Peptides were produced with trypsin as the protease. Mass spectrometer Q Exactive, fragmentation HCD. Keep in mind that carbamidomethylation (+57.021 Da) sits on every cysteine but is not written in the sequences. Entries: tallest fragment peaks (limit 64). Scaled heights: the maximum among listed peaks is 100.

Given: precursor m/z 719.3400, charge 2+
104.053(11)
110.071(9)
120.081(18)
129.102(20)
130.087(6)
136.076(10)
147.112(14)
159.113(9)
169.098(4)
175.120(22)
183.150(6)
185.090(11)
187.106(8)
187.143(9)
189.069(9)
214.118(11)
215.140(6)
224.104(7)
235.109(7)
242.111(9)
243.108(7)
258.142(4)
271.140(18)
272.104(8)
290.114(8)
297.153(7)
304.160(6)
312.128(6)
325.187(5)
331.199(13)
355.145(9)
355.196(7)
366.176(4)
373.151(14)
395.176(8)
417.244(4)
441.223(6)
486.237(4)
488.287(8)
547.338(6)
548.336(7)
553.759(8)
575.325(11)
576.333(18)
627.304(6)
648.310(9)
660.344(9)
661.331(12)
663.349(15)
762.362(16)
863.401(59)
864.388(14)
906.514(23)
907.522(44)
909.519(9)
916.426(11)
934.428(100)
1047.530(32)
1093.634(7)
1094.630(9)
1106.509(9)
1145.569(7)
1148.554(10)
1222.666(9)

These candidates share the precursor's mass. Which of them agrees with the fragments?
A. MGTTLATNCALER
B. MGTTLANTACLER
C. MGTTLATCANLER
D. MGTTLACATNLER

A.

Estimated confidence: 99%
Peak annotations: y8 (934.428), y7 (863.401), y9 (1047.530), y1 (175.120), y6 (762.362), b4-H2O (373.151), y8-H2O (916.426), imm(M) (104.053), y10 (1148.554), b2 (189.069), y5 (648.310), TL-CO internal (187.143), b3 (290.114), b3-H2O (272.104), y4 (488.287), TL internal (215.140), y2 (304.160), b5-H2O (486.237), y3 (417.244)